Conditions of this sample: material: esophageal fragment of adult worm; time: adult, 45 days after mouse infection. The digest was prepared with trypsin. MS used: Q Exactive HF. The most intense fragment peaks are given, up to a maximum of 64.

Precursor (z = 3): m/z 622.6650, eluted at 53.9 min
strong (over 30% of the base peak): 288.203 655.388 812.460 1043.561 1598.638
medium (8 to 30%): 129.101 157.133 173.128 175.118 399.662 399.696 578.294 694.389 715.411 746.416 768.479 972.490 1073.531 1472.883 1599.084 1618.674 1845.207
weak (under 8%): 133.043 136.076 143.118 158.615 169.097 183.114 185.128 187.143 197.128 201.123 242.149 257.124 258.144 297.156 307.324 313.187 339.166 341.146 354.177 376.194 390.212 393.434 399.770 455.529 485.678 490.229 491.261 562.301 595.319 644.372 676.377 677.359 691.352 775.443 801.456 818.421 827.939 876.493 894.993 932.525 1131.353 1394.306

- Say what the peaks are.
  y1 (175.118), y2 (288.203), y5 (644.372), y6 (715.411), y7 (812.460), y8 (972.490), y9 (1073.531), b3 (354.177), b5 (595.319), b6 (694.389), b5-NH3 (578.294), b6-H2O (676.377), b6-NH3 (677.359), b7-H2O (775.443), b8-H2O (876.493), internal PAQ (297.156), internal AQI (313.187), imm C(cam) (133.043)

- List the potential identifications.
  QPQQIVVTC(+57.02)PAQIDIR - 99%

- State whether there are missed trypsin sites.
  Missed cleavages: none.

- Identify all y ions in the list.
  y1, y2, y5, y6, y7, y8 and y9.

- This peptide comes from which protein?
  Hemicentin-1 (A0A5K4FDL1), residues 441 to 456.